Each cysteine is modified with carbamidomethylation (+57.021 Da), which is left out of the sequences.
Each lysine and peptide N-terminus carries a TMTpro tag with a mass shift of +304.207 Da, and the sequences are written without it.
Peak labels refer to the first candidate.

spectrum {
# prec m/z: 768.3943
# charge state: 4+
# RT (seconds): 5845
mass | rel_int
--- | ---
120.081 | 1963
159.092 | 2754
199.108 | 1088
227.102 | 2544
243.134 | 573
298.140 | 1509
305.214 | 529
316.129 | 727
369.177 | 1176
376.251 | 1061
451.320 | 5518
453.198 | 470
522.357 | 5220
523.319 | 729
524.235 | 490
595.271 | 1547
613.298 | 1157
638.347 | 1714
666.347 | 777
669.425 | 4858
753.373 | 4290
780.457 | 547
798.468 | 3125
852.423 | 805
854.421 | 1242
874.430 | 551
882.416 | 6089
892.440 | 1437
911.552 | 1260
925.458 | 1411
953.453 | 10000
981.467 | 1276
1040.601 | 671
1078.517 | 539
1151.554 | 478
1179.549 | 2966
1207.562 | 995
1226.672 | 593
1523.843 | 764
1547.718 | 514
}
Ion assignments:
120.081 → imm F
159.092 → imm W
199.108 → internal PE-CO
227.102 → internal PE
243.134 → internal EI
298.140 → internal EAP
305.214 → cleaved tag
316.129 → internal WE
369.177 → internal PEAA
376.251 → b1
451.320 → y1
453.198 → internal PEPE
522.357 → y2
523.319 → b2
524.235 → internal PEPEA
595.271 → internal PEPEAA
613.298 → internal PSLWE
638.347 → b3
669.425 → y3
753.373 → b4
780.457 → y4-H2O
798.468 → y4
854.421 → a5
882.416 → b5
911.552 → y5
925.458 → a6
953.453 → b6
1040.601 → y6
1151.554 → a8
1179.549 → b8
1226.672 → y7
1523.843 → y10
1547.718 → b12
Top hit: AFDDEAPEPEAAPSLWEIEFAK - confident
Mods: only the fixed ones | Chemical formula: C129[13C]14H210N26[15N]4O44 | Calculated monoisotopic mass: 3069.5468 Da | Precursor error: +0.4 ppm | Matched intensity: 92% | Backbone bonds with an ion: 15 of 21 | Organism: Rattus norvegicus

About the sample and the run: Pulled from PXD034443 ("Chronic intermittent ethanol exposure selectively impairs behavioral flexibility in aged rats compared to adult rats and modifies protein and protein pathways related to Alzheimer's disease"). The sample material stems from Rattus norvegicus. Experimental condition: material: hippocampus; time: aged (70 weeks old at start); tmt mix: ethanol gavage and water gavage rats; fraction: 18. Proteolytic enzyme: trypsin. These spectra were measured on Q Exactive HF.